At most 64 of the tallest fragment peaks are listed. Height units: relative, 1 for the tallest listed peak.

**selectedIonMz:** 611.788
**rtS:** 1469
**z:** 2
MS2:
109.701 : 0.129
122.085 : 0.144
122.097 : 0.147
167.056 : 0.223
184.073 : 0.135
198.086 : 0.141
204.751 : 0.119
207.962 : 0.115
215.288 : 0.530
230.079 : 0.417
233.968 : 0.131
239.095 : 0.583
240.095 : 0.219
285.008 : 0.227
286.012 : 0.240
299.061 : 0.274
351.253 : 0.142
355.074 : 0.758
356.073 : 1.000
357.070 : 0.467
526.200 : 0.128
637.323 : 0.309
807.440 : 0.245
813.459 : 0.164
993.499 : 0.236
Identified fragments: {"637.323": "y6", "807.440": "y8 +GL", "993.499": "y10 +GE", "230.079": "b2 +ND"}
Leading candidate: NDGEGLGGTFQK, probable
Chemical formula: C51H79N15O20; Theoretical neutral mass: 1221.5626 Da; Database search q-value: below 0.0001; From protein: Deazaflavin-dependent nitroreductase (ddn, P9WP15); Taxon: Mycobacterium tuberculosis

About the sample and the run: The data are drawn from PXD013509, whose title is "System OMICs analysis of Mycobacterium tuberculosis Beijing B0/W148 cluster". Organism(s): Mycobacterium tuberculosis. Proteogenomic and multi-omics characterisation of Mycobacterium tuberculosis strain RUS_B0, a representative of the Beijing B0/W148 cluster, compared with reference strain H37Rv. Label-free proteomics of cultured cells was combined with genome and RNA-seq data to find expression differences, correct gene start sites and identify new genes; the H37Rv proteome came from a separate dataset. Sample conditions: material: cells; medium: Middlebrook 7H9 with OADC; extract: whole-cell lysate, in-gel trypsin digest. The protein sample was treated with trypsin for digestion. The measurements were made on Q Exactive.